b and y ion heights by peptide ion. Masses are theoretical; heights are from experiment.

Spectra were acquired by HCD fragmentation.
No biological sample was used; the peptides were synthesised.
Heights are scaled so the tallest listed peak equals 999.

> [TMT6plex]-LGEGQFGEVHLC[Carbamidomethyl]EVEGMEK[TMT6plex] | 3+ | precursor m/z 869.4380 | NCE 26
- 642.333 999 <b10++>
- 822.423 569 <y5>
- 843.411 569 <b13++>
- 892.946 569 <b14++>
- 1210.565 559 <y8>
- 693.380 549 <y4>
- 698.875 529 <b11++>
- 1146.599 490 <b9>
- 957.467 450 <b15++>
- 1047.531 450 <b8>
- 376.276 390 <y1>
- 730.857 340 <y10++>
- 778.890 320 <b12++>
- 780.392 320 <y11++>
- 1323.649 310 <y9>
- 921.491 300 <y6>
- 1050.534 210 <y7>
- 505.318 180 <y2>
- 861.467 180 <b6>
- 343.254 170 <b1>
- 1051.498 170 <b17++>
- 985.978 150 <b16++>
- 636.359 110 <y3>
- 1116.019 110 <b18++>
- 714.398 100 <b5>
- 529.318 90 <b3>
- 1283.658 90 <b10>
- 918.488 70 <b7>
- 1132.530 70 <y18++>
- 873.424 40 <y13++>
- 1039.498 40 <y16++>
- 1396.742 40 <b11>
- 400.276 30 <b2>

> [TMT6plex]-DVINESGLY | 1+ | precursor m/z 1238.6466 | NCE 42
- 345.197 999 <b1>
- 444.266 350 <b2>
- 557.350 120 <b3>
- 671.393 90 <b4>
- 800.435 30 <b5>
- 887.467 10 <b6>

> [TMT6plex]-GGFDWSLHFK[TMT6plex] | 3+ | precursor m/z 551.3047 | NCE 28
- 523.344 999 <y2>
- 330.705 889 <y3++>
- 523.803 779 <y6++>
- 606.308 619 <b4>
- 565.285 450 <b8++>
- 660.403 410 <y3>
- 376.276 370 <y1>
- 992.504 340 <b7>
- 879.420 230 <b6>
- 387.247 150 <y4++>
- 430.763 90 <y5++>
- 638.819 90 <b9++>
- 792.388 70 <b5>
- 773.487 40 <y4>
- 860.519 20 <y5>
- 491.282 10 <b3>

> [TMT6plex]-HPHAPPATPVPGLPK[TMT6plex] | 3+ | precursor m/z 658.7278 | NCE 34
- 473.328 999 <y2>
- 740.487 719 <y5>
- 672.378 559 <b4>
- 370.747 280 <y5++>
- 367.229 250 <b1>
- 385.219 210 <b5++>
- 601.341 180 <b3>
- 336.693 170 <b4++>
- 651.903 140 <y11++>
- 617.848 120 <b10++>
- 376.276 100 <y1>
- 469.264 100 <b7++>
- 643.434 100 <y4>
- 519.788 90 <b8++>
- 568.314 90 <b9++>
- 936.608 70 <y7>
- 301.174 50 <b3++>
- 237.168 40 <y2++>
- 586.413 40 <y3>
- 293.710 30 <y3++>
- 433.745 30 <b6++>
- 1234.689 30 <b10>
- 694.885 20 <b12++>
- 769.431 20 <b5>
- 839.555 20 <y6>
- 1038.568 20 <b8>

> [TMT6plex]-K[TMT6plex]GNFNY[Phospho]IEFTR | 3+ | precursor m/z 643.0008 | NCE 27
- 752.884 999 <b8++>
- 175.119 480 <y1>
- 379.750 450 <b3++>
- 826.418 440 <b9++>
- 423.235 410 <y3>
- 453.284 280 <b4++>
- 276.167 240 <y2>
- 510.306 240 <b5++>
- 631.820 220 <b6++>
- 876.942 200 <b10++>
- 688.362 180 <b7++>
- 294.218 160 <b1++>
- 322.728 100 <b2++>
- 1022.434 100 <y7>
- 908.391 90 <y6>

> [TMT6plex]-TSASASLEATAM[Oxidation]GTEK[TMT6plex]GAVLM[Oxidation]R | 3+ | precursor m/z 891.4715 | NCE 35
- 734.388 999 <b6>
- 976.515 999 <b8>
- 847.472 818 <b7>
- 175.119 726 <y1>
- 647.356 636 <b5>
- 331.218 545 <b1>
- 489.287 545 <b3>
- 1047.552 545 <b9>
- 576.319 454 <b4>
- 418.250 363 <b2>
- 1148.600 363 <b10>
- 1219.637 272 <b11>
- 510.315 182 <y7++>
- 662.365 182 <y6>
- 1070.054 182 <b18++>
- 1119.588 182 <b19++>
- 435.238 91 <y3>
- 653.871 91 <y10++>
- 1176.130 91 <b20++>
- 1249.648 91 <b21++>
- 1306.735 91 <y10>

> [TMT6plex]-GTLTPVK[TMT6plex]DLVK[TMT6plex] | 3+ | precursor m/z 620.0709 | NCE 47
- 376.276 999 <y1>
- 388.239 879 <b2>
- 501.323 679 <b3>
- 602.371 609 <b4>
- 287.192 380 <b1>
- 588.428 370 <y3>
- 475.344 290 <y2>
- 635.892 290 <b8++>
- 703.455 180 <y4>
- 628.921 120 <y7++>
- 798.492 90 <b6>
- 530.860 50 <y5++>
- 578.379 50 <b7++>
- 692.434 50 <b9++>
- 1256.834 40 <y7>
- 679.445 30 <y8++>
- 1060.713 20 <y5>
- 699.424 10 <b5>
- 1159.781 10 <y6>
- 1270.777 10 <b8>

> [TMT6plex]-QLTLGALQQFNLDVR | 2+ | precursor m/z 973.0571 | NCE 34
- 274.187 999 <y2>
- 358.229 360 <b1>
- 471.313 190 <b2>
- 572.361 190 <b3>
- 175.119 150 <y1>
- 685.445 100 <b4>
- 813.503 100 <b6>
- 742.466 70 <b5>
- 926.587 70 <b7>
- 1260.670 70 <y11>
- 389.214 40 <y3>
- 1054.646 40 <b8>
- 1474.801 40 <y13>
- 1019.527 30 <y8>
- 1373.754 30 <y12>
- 502.298 20 <y4>
- 616.341 20 <y5>
- 763.410 20 <y6>
- 891.468 20 <y7>
- 1132.611 20 <y9>
- 1182.704 20 <b9>
- 1203.648 20 <y10>
- 1587.885 20 <y14>
- 1671.927 20 <b13>
- 1329.773 10 <b10>

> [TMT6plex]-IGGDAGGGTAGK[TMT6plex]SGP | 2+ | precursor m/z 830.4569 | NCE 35
- 572.324 999 <b4>
- 343.254 639 <b1>
- 700.899 509 <b12++>
- 772.925 350 <b14++>
- 744.415 340 <b13++>
- 1088.590 330 <y11>
- 674.403 240 <y5>
- 1317.660 230 <y14>
- 400.276 180 <b2>
- 643.361 140 <b5>
- 745.441 140 <y6>
- 1017.553 140 <y10>
- 700.383 120 <b6>
- 457.297 90 <b3>
- 617.382 90 <y4>
- 915.473 80 <b9>
- 986.510 80 <b10>
- 757.404 70 <b7>
- 814.426 70 <b8>
- 903.510 70 <y8>
- 960.531 70 <y9>
- 846.488 60 <y7>
- 1260.638 50 <y13>
- 1043.532 40 <b11>
- 1203.617 40 <y12>
- 116.071 20 <y1>
- 173.092 10 <y2>
- 260.124 10 <y3>

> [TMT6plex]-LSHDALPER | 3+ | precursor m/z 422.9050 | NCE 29
- 341.690 999 <b4++>
- 401.214 569 <y3>
- 377.208 559 <b5++>
- 585.336 290 <y5>
- 284.176 250 <b3++>
- 430.286 240 <b2>
- 700.362 230 <y6>
- 514.298 170 <y4>
- 175.119 140 <y1>
- 201.111 50 <y3++>
- 343.254 50 <b1>
- 433.750 50 <b6++>
- 567.345 40 <b3>
- 682.372 40 <b4>
- 753.409 40 <b5>
- 304.162 20 <y2>
- 419.214 20 <y7++>
- 866.493 20 <b6>
- 462.730 10 <y8++>

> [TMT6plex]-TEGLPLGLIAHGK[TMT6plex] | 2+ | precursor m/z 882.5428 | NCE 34
- 630.366 999 <b4>
- 1134.720 789 <y9>
- 433.297 609 <y2>
- 570.356 470 <y3>
- 641.393 420 <y4>
- 517.282 400 <b3>
- 331.218 300 <b1>
- 376.276 300 <y1>
- 754.477 250 <y5>
- 460.260 240 <b2>
- 1010.608 230 <b8>
- 924.583 210 <y7>
- 1123.692 200 <b9>
- 1194.729 200 <b10>
- 567.863 190 <y9++>
- 897.524 180 <b7>
- 1304.825 170 <y11>
- 840.503 160 <b6>
- 1331.788 120 <b11>
- 867.561 110 <y6>
- 1433.868 80 <y12>
- 727.419 70 <b5>
- 1037.667 40 <y8>
- 694.909 30 <b12++>
- 624.406 20 <y10++>

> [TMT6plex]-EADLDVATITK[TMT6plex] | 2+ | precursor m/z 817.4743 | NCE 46
- 773.388 999 <b5>
- 545.277 849 <b3>
- 359.213 450 <b1>
- 376.276 230 <y1>
- 477.323 210 <y2>
- 430.250 180 <b2>
- 872.456 150 <b6>
- 658.361 110 <b4>
- 943.493 100 <b7>
- 590.407 60 <y3>
- 691.455 50 <y4>
- 762.492 40 <y5>
- 861.561 20 <y6>
- 1044.541 20 <b8>

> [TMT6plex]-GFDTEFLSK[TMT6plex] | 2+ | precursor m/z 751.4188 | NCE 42
- 549.287 999 <b3>
- 376.276 699 <y1>
- 779.377 519 <b5>
- 463.308 490 <y2>
- 287.192 420 <b1>
- 926.446 240 <b6>
- 576.392 220 <y3>
- 650.335 190 <b4>
- 723.460 180 <y4>
- 434.260 170 <b2>
- 1039.530 90 <b7>
- 953.551 80 <y6>
- 852.503 60 <y5>
- 1126.562 40 <b8>